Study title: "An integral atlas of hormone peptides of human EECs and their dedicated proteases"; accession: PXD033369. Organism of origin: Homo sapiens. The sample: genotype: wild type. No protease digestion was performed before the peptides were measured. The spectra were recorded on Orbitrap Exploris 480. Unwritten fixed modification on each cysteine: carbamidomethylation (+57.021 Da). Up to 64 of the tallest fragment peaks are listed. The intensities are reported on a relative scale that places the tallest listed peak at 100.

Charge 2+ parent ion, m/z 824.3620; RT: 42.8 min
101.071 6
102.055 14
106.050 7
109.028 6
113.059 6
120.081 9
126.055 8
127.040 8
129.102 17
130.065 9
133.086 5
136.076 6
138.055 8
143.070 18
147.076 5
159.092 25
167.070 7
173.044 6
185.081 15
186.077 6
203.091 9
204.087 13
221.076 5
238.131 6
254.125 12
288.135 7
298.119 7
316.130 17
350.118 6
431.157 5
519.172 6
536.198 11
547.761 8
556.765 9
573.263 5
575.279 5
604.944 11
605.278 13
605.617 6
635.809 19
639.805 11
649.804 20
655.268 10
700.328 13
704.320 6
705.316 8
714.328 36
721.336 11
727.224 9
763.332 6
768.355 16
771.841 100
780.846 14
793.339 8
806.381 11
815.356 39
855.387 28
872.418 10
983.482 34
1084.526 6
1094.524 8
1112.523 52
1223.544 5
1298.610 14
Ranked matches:
1. [-17.0265]-QEEERLSKEWEDS [99%]
Chemical formula: C69H102N18O29 | Calculated mass: 1646.7060 Da | Precursor mass error: +2.1 ppm | Explained intensity: 63% | Bond coverage: 11 of 12
Ion assignments: immonium Q = 101.071; immonium E = 102.055; y1 = 106.050; immonium W = 159.092; y2 = 221.076; int(EW-CO) = 288.135; int(EW-H2O) = 298.119; int(EW) = 316.130; y3 = 350.118; int(WED) = 431.157; y4 = 536.198; b9-H2O++ = 547.761; b9++ = 556.765; y9++ = 575.279; y10++ = 639.805; b10++ = 649.804; b5 = 655.268; y11++ = 704.320; b11-H2O++ = 705.316; b11++ = 714.328; b12-NH3++ = 763.332; b6 = 768.355; b12++ = 771.841; y6 = 793.339; p-H2O++ = 815.356; b7 = 855.387; b8 = 983.482; a9 = 1084.526; b9-H2O = 1094.524; b9 = 1112.523; b10 = 1298.610